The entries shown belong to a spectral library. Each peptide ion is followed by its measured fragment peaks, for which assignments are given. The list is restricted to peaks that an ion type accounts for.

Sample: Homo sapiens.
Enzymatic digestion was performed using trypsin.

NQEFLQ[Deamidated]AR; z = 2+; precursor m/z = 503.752
#1 [120.081, 615] immonium F
#2 [129.114, 49] immonium R
#3 [158.093, 50] y1-17
#4 [175.119, 276] y1
#5 [226.082, 264] b2-17
#6 [243.109, 241] b2
#7 [246.156, 414] y2
#8 [355.125, 62] b3-17
#9 [372.151, 110] b3
#10 [375.199, 342] y3
#11 [488.284, 444] y4
#12 [635.352, 1000] y5
#13 [746.381, 101] y6-18
#14 [764.393, 973] y6
#15 [874.443, 134] y7-18
#16 [875.419, 142] y7-17
How sure: almost certain